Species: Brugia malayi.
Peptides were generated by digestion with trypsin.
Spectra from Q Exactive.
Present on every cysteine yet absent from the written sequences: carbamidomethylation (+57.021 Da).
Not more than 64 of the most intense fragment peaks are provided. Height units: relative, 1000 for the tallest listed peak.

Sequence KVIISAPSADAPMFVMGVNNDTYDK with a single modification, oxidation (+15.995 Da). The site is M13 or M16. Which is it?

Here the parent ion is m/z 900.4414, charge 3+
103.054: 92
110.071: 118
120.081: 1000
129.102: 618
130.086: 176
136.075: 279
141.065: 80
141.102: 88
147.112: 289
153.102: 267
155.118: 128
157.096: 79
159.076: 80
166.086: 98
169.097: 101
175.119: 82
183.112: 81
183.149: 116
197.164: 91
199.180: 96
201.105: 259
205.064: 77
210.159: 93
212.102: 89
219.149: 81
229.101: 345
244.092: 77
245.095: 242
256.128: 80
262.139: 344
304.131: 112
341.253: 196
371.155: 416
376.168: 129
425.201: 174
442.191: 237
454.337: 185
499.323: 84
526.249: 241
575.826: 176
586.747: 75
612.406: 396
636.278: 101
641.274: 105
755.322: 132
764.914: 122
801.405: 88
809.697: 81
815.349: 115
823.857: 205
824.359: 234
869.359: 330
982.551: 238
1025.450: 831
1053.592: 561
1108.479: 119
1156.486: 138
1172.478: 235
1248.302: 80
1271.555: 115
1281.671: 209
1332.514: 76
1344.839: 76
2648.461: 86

The peptide is KVIISAPSADAPMFVM[+15.9949]GVNNDTYDK; the site is M16. M16, not M13, is consistent with y10 at 1172.478, y11 at 1271.555 and b13 at 1281.671.

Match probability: 99%
Peak assignments: 120.081 = imm F, 129.102 = y1-H2O, 130.086 = y1-NH3, 136.075 = imm Y, 141.065 = int. SA-H2O, 141.102 = int. AP-CO, 147.112 = y1, 157.096 = int. GV, 159.076 = int. SA, 169.097 = int. AP, 201.105 = int. PM-CO, 205.064 = int. M[+15.9949]G, 210.159 = b2-H2O, 229.101 = int. PM, 256.128 = int. SAP, 262.139 = y2, 304.131 = int. VM[+15.9949]G, 341.253 = b3, 371.155 = int. PSAD, 376.168 = int. PMF, 425.201 = y3, 442.191 = int. PSADA, 454.337 = b4, 526.249 = y4, 575.826 = b12²⁺, 586.747 = y10²⁺, 612.406 = b6, 636.278 = y11²⁺, 641.274 = y5, 755.322 = y6, 815.349 = y14-NH3²⁺, 823.857 = y14²⁺, 824.359 = y14²⁺+i, 869.359 = y7, 982.551 = b10, 1025.450 = y9, 1053.592 = b11, 1108.479 = y10-CH4SO, 1172.478 = y10, 1271.555 = y11, 1281.671 = b13